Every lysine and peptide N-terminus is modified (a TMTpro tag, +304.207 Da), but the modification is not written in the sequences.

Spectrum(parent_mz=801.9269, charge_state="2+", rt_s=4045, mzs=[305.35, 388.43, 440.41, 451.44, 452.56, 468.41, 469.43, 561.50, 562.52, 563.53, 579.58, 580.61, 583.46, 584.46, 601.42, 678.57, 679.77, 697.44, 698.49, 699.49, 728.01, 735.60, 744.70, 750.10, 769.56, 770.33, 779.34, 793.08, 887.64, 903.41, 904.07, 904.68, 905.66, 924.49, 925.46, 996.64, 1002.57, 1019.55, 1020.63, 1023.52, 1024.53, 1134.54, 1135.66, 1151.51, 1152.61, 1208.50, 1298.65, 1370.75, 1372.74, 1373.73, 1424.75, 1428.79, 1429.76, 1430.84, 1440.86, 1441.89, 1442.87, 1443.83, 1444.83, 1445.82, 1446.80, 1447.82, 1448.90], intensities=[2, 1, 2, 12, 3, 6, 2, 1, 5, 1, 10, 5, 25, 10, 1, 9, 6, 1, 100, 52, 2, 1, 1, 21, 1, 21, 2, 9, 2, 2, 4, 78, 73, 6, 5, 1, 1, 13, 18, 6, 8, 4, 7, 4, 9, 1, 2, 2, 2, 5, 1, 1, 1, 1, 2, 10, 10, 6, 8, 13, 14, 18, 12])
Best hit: YDDPEVQ[Deamidated]K 60%
Precursor neutral mass: 1601.839 Da
Annotation: 451.44 [y1]; 905.66 [y5]; 1020.63 [y6]; 468.41 [b1]; 583.46 [b2]; 698.49 [b3]; 924.49 [b5]; 1023.52 [b6]; 1152.61 [b7]; 562.52 [y2-H2O]; 887.64 [y5-H2O]; 1134.54 [b7-H2O]; 440.41 [a1]; 793.08 [parent-H2O++]; 452.56 [y1 isotope]; 469.43 [b1 isotope]; 584.46 [b2 isotope]; 699.49 [b3 isotope]

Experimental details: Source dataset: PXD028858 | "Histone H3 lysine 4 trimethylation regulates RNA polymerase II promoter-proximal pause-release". The sample analysed here came from Mus musculus. The digest was prepared with trypsin. Setup: Orbitrap Fusion Lumos, CID. Fragments were measured at unit resolution, so match them within 0.5 m/z.